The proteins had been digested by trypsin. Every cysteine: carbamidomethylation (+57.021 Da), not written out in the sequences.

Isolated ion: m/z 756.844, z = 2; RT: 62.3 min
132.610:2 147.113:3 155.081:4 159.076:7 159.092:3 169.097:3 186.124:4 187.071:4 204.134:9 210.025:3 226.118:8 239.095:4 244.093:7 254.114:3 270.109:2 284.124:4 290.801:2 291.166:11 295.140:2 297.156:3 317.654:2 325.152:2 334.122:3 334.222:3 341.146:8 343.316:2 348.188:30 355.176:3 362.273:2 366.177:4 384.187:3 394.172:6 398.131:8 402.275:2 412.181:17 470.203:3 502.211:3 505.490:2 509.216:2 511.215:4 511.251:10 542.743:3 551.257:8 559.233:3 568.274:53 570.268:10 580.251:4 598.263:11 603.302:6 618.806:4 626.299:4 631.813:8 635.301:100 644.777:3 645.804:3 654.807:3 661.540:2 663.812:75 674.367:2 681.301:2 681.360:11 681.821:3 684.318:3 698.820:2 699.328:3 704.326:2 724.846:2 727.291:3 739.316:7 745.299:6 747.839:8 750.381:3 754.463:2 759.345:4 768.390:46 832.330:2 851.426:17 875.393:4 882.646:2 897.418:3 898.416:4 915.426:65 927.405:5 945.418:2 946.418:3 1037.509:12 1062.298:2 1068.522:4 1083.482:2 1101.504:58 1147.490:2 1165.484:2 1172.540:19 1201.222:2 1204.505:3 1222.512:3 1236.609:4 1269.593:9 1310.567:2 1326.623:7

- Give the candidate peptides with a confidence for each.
  DAGPAWM[Oxidation]SIGYGSGK [high]

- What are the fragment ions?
  147.113  y1
155.081  internal GP
159.076  a2
159.092  imm(W)
169.097  internal PA
186.124  y2-H2O
187.071  b2
204.134  y2
226.118  internal AGP
244.093  b3
291.166  y3
297.156  internal AGPA
334.122  internal WM[Oxidation]
341.146  b4
348.188  y4
355.176  internal PAW
384.187  a5
394.172  b5-H2O
412.181  b5
502.211  internal PAWM[Oxidation]
511.251  y5
542.743  y10-NH3++
551.257  y10++
568.274  y6
570.268  a6
580.251  b6-H2O
598.263  b6
603.302  y12-CH4SO++
626.299  y12-H2O++
631.813  y13-CH4SO++
635.301  y12++
654.807  y13-H2O++
663.812  y13++
681.301  b7-CH4SO
681.360  y7
699.328  y14++
724.846  precursor-CH4SO++
727.291  b7-H2O
745.299  b7
747.839  precursor-H2O++
750.381  y8-H2O
768.390  y8
832.330  b8
851.426  y9-CH4SO
897.418  y9-H2O
915.426  y9
927.405  b9-H2O
945.418  b9
1037.509  y10-CH4SO
1101.504  y10
1147.490  b11-H2O
1172.540  y11
1204.505  b12-H2O
1222.512  b12
1269.593  y12
1326.623  y13